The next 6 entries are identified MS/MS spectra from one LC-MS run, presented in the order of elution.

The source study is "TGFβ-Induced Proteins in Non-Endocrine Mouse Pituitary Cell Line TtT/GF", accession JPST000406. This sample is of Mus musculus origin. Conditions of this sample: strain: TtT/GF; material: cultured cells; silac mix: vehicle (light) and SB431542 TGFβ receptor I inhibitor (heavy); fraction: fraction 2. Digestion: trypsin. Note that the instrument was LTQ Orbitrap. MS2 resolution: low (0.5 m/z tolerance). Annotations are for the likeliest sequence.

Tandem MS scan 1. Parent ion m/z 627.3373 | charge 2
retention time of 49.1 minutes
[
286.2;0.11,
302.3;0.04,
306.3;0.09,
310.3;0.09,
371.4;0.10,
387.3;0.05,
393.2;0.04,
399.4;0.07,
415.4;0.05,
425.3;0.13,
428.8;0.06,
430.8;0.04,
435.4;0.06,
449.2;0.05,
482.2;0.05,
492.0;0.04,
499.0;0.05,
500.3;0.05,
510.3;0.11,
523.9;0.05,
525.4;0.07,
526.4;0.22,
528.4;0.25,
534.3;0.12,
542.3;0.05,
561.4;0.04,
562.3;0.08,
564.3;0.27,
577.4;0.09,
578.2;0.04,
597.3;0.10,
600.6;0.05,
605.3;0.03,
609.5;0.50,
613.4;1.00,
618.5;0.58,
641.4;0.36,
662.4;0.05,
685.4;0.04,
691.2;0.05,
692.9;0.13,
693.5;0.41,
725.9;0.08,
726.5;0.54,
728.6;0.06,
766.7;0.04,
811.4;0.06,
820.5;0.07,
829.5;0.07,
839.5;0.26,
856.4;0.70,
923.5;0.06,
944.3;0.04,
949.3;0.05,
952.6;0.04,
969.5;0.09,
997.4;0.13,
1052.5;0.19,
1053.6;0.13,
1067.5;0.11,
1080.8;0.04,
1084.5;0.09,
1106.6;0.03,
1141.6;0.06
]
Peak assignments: 310.3 y2+, 425.3 y3+, 526.4 y4+, 613.4 y5+, 726.5 y6+, 839.5 y7+, 952.6 y8+, 534.3 y9++, 302.3 b3+, 415.4 b4+, 528.4 b5+, 641.4 b6+, 728.6 b7+, 829.5 b8+, 510.3 b5-H2O+, 387.3 a4+, 618.5 precursor-H2O++
Candidates:
1. VSDLLLSTDER[Label:13C(6)] - 99%
Molecular formula: C46[13C]6H90N14O21
Monoisotopic mass: 1252.6606 Da
Error: -0.5 ppm
Measured neutral mass: 1252.660 Da

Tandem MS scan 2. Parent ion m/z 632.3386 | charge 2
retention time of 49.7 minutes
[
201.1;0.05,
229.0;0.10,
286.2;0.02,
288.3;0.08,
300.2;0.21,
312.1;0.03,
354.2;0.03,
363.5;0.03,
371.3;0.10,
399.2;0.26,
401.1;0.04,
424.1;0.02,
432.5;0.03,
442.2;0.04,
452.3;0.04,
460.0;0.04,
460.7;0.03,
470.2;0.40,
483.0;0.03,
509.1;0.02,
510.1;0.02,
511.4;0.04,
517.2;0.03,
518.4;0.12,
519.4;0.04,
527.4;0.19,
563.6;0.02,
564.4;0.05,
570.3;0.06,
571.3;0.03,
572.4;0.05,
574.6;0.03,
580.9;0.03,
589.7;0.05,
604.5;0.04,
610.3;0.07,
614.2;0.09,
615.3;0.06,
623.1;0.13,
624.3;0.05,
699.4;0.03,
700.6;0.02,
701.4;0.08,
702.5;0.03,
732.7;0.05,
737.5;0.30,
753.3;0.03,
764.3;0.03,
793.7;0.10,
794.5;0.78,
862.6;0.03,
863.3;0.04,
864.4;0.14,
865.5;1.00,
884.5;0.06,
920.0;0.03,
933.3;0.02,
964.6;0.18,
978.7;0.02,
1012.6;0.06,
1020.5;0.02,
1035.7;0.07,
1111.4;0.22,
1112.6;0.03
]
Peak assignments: 511.4 y4+, 737.5 y6+, 794.5 y7+, 865.5 y8+, 964.6 y9+, 1035.7 y10+, 518.4 y10++, 229.0 b2+, 300.2 b3+, 399.2 b4+, 470.2 b5+, 527.4 b6+, 753.3 b8+, 884.5 b9+, 1012.6 b10+, 1111.4 b11+, 452.3 b5-H2O+, 201.1 a2+, 371.3 a4+, 1112.6 b11+ iso1
Candidates:
1. DLAVAGPEMQVK[Label:13C(6)] - 99%
Molecular formula: C48[13C]6H92N14O18S
Monoisotopic mass: 1262.6636 Da
Error: -0.8 ppm
Measured neutral mass: 1262.663 Da

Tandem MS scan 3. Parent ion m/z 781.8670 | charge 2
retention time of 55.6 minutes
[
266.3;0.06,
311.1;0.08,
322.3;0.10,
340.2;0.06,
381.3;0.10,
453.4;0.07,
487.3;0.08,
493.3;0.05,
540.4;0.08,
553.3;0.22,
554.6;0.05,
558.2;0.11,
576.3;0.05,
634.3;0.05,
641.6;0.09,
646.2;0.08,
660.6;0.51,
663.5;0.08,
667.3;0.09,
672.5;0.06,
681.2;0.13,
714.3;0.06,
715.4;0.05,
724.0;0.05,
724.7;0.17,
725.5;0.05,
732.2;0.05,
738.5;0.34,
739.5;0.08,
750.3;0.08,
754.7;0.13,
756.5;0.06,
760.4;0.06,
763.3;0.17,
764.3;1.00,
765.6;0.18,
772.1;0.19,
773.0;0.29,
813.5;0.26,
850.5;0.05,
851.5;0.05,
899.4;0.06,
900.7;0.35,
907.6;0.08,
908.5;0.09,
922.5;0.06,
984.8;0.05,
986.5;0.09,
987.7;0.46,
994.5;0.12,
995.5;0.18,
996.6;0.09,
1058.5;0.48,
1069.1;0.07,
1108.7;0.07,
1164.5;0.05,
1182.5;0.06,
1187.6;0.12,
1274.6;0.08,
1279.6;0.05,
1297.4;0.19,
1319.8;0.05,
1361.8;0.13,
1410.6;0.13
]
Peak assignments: 266.3 y2+, 381.3 y3+, 641.6 y5+, 756.5 y6+, 813.5 y7+, 900.7 y8+, 987.7 y9+, 1058.5 y10+, 1187.6 y11+, 1274.6 y12+, 1361.8 y13+, 681.2 y13++, 738.5 y14++, 576.3 b6+, 663.5 b7+, 750.3 b8+, 922.5 b10+, 1182.5 b12+, 1297.4 b13+, 1410.6 b14+, 487.3 b5-H2O+, 558.2 b6-H2O+, 646.2 b7-NH3+, 732.2 b8-H2O+, 1164.5 b12-H2O+, 1279.6 b13-H2O+, 773.0 precursor-H2O++
Candidates:
1. SNSSEASSGDFLDLK[Label:13C(6)] - 99%
Molecular formula: C58[13C]6H101N17O28
Monoisotopic mass: 1561.7203 Da
Error: -0.6 ppm
Measured neutral mass: 1561.719 Da

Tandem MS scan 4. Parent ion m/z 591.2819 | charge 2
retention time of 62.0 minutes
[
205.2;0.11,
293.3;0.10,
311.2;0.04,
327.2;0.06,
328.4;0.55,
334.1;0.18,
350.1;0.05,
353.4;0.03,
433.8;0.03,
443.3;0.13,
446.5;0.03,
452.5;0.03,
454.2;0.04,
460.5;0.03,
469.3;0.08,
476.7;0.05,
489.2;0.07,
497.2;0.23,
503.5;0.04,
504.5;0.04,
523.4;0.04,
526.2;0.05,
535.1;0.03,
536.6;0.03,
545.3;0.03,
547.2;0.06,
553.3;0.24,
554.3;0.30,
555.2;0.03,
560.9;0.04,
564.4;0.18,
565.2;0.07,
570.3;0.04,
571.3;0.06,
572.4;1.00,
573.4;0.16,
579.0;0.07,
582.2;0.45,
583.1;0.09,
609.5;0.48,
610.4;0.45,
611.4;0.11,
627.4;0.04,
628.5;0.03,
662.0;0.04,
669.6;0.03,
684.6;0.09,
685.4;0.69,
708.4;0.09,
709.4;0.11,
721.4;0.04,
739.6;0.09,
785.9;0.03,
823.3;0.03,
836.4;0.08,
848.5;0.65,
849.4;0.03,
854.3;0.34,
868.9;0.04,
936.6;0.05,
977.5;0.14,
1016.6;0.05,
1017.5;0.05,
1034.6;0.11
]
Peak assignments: 328.4 y2+, 443.3 y3+, 572.4 y4+, 685.4 y5+, 848.5 y6+, 977.5 y7+, 1034.6 y8+, 205.2 b2+, 334.1 b3+, 497.2 b4+, 854.3 b7+, 311.2 y2-NH3+, 1016.6 y8-H2O+, 1017.5 y8-NH3+, 721.4 b6-H2O+, 836.4 b7-H2O+, 582.2 precursor-H2O++, 573.4 y4+ iso1, 849.4 y6+ iso1
Candidates:
1. FGEYIEDFR[Label:13C(6)] - 99%
Molecular formula: C49[13C]6H74N12O17
Monoisotopic mass: 1180.5496 Da
Error: -0.3 ppm
Measured neutral mass: 1180.549 Da

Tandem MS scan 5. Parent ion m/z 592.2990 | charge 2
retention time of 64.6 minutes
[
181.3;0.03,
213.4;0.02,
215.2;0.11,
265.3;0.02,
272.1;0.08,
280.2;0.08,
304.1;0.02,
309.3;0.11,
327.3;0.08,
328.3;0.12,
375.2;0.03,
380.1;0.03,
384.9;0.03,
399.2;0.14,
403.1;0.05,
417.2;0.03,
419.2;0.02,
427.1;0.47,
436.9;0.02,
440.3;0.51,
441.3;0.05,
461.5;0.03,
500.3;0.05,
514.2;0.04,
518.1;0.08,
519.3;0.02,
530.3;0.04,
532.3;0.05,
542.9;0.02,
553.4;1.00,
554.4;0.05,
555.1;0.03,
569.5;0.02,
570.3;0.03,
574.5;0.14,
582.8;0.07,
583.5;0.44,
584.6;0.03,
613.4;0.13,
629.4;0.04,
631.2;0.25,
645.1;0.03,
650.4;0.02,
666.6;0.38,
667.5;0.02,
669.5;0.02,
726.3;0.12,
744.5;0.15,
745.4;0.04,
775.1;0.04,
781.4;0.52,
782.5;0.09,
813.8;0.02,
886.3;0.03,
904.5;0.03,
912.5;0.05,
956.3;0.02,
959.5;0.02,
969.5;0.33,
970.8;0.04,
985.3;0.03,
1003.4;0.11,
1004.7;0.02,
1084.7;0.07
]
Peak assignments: 181.3 y1+, 280.2 y2+, 440.3 y3+, 553.4 y4+, 666.6 y5+, 781.4 y6+, 912.5 y7+, 969.5 y8+, 1084.7 y9+, 542.9 y9++, 215.2 b2+, 272.1 b3+, 403.1 b4+, 518.1 b5+, 631.2 b6+, 744.5 b7+, 904.5 b8+, 1003.4 b9+, 500.3 b5-H2O+, 613.4 b6-H2O+, 726.3 b7-H2O+, 886.3 b8-H2O+, 375.2 a4+, 583.5 precursor-H2O++, 441.3 y3+ iso1, 554.4 y4+ iso1, 667.5 y5+ iso1, 745.4 b7+ iso1, 782.5 y6+ iso1
Candidates:
1. VDGMDILC[Carbamidomethyl]VR[Label:13C(6)] - 99%
Molecular formula: C42[13C]6H84N14O16S2
Monoisotopic mass: 1182.5832 Da
Error: +0.2 ppm
Measured neutral mass: 1182.583 Da

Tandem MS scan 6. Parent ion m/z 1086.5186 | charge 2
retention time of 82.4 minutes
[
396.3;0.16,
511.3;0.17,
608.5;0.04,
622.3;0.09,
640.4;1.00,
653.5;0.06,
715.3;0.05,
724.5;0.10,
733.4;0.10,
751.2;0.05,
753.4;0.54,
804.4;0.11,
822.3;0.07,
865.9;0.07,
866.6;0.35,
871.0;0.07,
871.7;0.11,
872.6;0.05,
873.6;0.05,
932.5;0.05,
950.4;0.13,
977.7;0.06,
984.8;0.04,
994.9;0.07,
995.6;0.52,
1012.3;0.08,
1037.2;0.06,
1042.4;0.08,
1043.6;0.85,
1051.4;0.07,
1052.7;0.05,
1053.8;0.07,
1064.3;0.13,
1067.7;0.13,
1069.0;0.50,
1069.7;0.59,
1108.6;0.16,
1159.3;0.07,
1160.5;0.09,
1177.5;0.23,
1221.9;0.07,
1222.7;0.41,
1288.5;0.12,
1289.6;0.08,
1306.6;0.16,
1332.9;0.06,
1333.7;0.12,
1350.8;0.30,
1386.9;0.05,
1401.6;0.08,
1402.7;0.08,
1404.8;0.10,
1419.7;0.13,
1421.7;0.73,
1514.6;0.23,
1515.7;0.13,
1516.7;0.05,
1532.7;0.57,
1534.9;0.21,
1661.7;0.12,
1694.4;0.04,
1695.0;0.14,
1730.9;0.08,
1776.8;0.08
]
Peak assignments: 396.3 y3+, 511.3 y4+, 640.4 y5+, 753.4 y6+, 866.6 y7+, 995.6 y8+, 1108.6 y9+, 1222.7 y10+, 1350.8 y11+, 1421.7 y12+, 1534.9 y13+, 1695.0 y14+, 822.3 b8+, 950.4 b9+, 1177.5 b11+, 1306.6 b12+, 1419.7 b13+, 1532.7 b14+, 1661.7 b15+, 1776.8 b16+, 622.3 y5-H2O+, 977.7 y8-H2O+, 1332.9 y11-H2O+, 1333.7 y11-NH3+, 1404.8 y12-NH3+, 733.4 b7-H2O+, 804.4 b8-H2O+, 932.5 b9-H2O+, 1160.5 b11-NH3+, 1288.5 b12-H2O+, 1401.6 b13-H2O+
Candidates:
1. ASDGFC[Carbamidomethyl]IAQNIELIEDSQR[Label:13C(6)] - 99%
Molecular formula: C84[13C]6H144N26O34S
Monoisotopic mass: 2171.0260 Da
Error: -1.6 ppm
Measured neutral mass: 2171.023 Da